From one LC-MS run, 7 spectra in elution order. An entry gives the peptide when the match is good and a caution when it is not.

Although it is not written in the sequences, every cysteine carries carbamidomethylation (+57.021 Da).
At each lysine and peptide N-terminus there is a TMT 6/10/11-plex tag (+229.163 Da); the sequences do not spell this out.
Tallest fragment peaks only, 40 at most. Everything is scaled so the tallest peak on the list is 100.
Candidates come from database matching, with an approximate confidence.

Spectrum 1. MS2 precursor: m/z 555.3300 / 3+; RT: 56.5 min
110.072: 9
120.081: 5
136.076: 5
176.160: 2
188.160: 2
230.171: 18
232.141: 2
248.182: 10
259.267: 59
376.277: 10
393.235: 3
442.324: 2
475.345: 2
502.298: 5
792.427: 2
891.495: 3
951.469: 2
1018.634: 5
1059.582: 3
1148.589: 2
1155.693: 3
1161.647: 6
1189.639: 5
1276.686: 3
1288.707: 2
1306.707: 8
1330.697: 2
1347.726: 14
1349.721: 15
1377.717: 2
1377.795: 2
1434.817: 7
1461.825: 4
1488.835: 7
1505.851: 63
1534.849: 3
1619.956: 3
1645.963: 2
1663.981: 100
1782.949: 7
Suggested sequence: unassigned

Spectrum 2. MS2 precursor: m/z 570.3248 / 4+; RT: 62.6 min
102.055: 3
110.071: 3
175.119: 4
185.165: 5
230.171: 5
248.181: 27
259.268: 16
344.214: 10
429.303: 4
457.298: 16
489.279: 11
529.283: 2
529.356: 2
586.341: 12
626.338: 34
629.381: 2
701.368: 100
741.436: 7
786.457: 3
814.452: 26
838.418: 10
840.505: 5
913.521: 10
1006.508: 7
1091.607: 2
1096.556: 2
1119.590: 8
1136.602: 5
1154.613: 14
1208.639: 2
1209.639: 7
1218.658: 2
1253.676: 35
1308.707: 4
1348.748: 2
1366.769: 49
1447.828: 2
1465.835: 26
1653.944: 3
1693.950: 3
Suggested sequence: NLEDIVIVSPDHGGVTRAR as its M+1 isotope
Confidence in the match: 90%
Not ruled out: none in contention
Theoretical neutral mass: 2276.2440 Da
Matched intensity: 47%
Cleavages seen: 8 of 18
Protein: Ribose-phosphate pyrophosphokinase (prs, P14193)
Organism: Bacillus subtilis
Identified fragments:
mz,ion
102.055,Imm-E
110.071,Imm-H
175.119,y1
230.171,cleaved tag
344.214,b1
429.303,a2
457.298,b2
586.341,b3
626.338,y12++
701.368,b4
786.457,a5
814.452,b5
913.521,b6

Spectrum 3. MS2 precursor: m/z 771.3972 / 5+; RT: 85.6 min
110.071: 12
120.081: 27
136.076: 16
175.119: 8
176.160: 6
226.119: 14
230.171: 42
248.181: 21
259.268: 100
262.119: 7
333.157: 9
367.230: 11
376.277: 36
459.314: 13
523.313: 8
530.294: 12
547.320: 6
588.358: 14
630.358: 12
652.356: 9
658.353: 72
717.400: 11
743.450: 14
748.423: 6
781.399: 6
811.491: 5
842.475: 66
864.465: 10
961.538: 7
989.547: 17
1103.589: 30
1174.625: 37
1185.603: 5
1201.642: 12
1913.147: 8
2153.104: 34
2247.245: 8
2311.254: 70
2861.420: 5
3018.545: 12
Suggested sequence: HYQIAFNAIPQIDKFQDN[Deamidated]GYTFEEM[Oxidation]K as its M+1 isotope
Confidence in the match: 75%
Not ruled out: none of these (25%)
Identified fragments:
mz,ion
110.071,Imm-H
120.081,Imm-F
136.076,Imm-Y
226.119,internal PQ
230.171,cleaved tag
262.119,internal FN
333.157,internal AFN
367.230,b1
376.277,y1
459.314,y2-CH4SO
523.313,y2
530.294,b2
588.358,y3-CH4SO
630.358,a3
652.356,y3
658.353,b3
717.400,y4-CH4SO
748.423,internal DKFQ
781.399,y4
811.491,internal PQIDK
842.475,b5
864.465,y5-CH4SO
989.547,b6
1103.589,b7
1174.625,b8
1185.603,y8-CH4SO

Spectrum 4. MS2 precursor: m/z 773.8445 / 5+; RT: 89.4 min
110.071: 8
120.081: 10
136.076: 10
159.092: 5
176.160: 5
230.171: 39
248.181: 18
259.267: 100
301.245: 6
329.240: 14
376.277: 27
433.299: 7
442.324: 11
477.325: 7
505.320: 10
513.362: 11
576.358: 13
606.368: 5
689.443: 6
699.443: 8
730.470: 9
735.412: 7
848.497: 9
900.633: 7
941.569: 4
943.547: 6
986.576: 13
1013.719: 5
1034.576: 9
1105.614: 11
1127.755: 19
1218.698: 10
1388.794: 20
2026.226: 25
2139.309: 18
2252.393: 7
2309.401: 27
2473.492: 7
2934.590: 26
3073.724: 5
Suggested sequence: KIISINPAN[Deamidated]KEEIIGYASTADQELAEK as its M+2 isotope
Confidence in the match: 90%
Not ruled out: none in contention
Theoretical neutral mass: 3862.1751 Da
Matched intensity: 38%
Cleavages seen: 11 of 26
Protein: 1-pyrroline-5-carboxylate dehydrogenase (rocA, P39634)
Organism: Bacillus subtilis
Identified fragments:
mz,ion
136.076,Imm-Y
230.171,cleaved tag
376.277,y1
505.320,y2
576.358,y3
689.443,y4
900.633,b4
1013.719,b5
1127.755,b6
2026.226,b12
2139.309,b13
2252.393,b14
2309.401,b15

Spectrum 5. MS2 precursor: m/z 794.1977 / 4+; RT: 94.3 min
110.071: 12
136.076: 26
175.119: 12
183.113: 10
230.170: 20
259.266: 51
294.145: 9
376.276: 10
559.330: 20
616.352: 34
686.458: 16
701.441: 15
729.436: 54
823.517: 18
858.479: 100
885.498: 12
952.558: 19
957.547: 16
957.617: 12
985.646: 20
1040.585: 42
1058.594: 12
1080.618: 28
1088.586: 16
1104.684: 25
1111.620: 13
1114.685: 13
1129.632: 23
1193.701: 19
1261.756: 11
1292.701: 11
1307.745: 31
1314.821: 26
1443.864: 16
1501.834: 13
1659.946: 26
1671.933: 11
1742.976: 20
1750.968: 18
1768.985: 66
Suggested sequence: LTN[Deamidated]GIEVTAYIPGIGHNLQEHSVVLIR
Confidence in the match: 95%
Not ruled out: none in contention
Theoretical neutral mass: 3172.7447 Da
Matched intensity: 69%
Cleavages seen: 18 of 26
Protein: Small ribosomal subunit protein uS12 (rpsL, P21472)
Organism: Bacillus subtilis
Identified fragments:
mz,ion
110.071,Imm-H
136.076,Imm-Y
175.119,y1
230.170,cleaved tag
559.330,b3
616.352,b4
686.458,y6
701.441,a5
729.436,b5
823.517,y7
858.479,b6
952.558,y8
957.547,b7
1040.585,b8-H2O
1058.594,b8
1080.618,y9
1129.632,b9
1193.701,y10
1292.701,b10
1307.745,y11
1501.834,y13
1671.933,y15
1750.968,y16-H2O
1768.985,y16

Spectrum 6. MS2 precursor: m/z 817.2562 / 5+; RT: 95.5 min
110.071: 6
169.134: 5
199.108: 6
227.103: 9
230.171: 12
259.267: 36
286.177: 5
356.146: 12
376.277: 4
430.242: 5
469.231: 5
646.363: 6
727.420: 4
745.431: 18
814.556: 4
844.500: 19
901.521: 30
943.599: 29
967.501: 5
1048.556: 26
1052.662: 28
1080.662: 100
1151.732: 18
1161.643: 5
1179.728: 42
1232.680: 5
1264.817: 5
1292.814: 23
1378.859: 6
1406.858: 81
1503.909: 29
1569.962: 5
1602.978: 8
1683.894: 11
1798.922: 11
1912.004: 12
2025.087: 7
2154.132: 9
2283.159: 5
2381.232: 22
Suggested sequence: NIKEHVINPVVPEELIDEETKYFINPTGR as its M+1 isotope
Confidence in the match: 99%
Not ruled out: none in contention
Theoretical neutral mass: 4080.2504 Da
Matched intensity: 72%
Cleavages seen: 16 of 28
Protein: S-adenosylmethionine synthase (metK, P54419)
Organism: Bacillus subtilis
Identified fragments:
mz,ion
110.071,Imm-H
199.108,internal PT
227.103,internal PE
230.171,cleaved tag
356.146,internal PEE
430.242,y4
469.231,internal PEEL
814.556,b3
943.599,b4
967.501,y8
1052.662,a5
1080.662,b5
1151.732,a6
1179.728,b6
1264.817,a7
1292.814,b7
1378.859,a8
1406.858,b8
1503.909,b9
1602.978,b10
1683.894,y12
1798.922,y13
1912.004,y14
2025.087,y15
2154.132,y16
2283.159,y17

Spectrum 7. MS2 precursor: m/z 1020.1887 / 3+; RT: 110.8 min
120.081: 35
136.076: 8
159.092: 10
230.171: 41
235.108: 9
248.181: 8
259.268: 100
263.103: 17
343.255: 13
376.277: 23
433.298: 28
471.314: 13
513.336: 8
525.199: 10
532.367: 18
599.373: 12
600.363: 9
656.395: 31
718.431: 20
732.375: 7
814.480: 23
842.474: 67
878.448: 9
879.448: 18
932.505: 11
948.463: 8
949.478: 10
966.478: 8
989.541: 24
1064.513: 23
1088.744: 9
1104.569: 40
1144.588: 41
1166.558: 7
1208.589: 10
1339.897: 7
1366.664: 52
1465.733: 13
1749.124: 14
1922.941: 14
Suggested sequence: IQQGWFDFDVIVATPDM[Oxidation]MGEVGK as its M+1 isotope
Confidence in the match: 50%
Not ruled out: IQQGWFDFDVIVATPDMM[Oxidation]GEVGK as its M+1 isotope (50%)
Protein: Large ribosomal subunit protein uL1 (rplA, Q06797)
Organism: Bacillus subtilis
Identified fragments (first sequence):
mz,ion
120.081,Imm-F
159.092,Imm-W
230.171,cleaved tag
235.108,internal FD-CO
263.103,internal FD
343.255,b1
376.277,y1
433.298,y2
471.314,b2
525.199,internal FDFD
532.367,y3
599.373,b3
656.395,b4
718.431,y5
814.480,a5
842.474,b5
932.505,y7-CH4SO
989.541,b6
1104.569,b7
1144.588,y9-CH4SO
1208.589,y9
1366.664,b9
1465.733,b10

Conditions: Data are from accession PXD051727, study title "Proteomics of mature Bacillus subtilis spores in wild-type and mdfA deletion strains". Taxonomy: Bacillus subtilis PY79. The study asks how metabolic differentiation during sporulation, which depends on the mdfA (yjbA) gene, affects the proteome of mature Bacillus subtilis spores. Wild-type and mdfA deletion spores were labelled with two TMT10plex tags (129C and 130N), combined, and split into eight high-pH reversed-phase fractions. Spores lysed in 8 M urea, reduced with TCEP, alkylated with chloroacetamide, digested with LysC and trypsin, C18 desalted, TMT10plex labelled, high-pH reversed-phase fractionated into 8 fractions; nano-UPLC C18 with Orbitrap Fusion Lumos HCD data-dependent acquisition. Sample conditions: strain: PY79; material: mature spores; extract: high pH reversed-phase peptide fraction; fraction: 5. Digest: trypsin.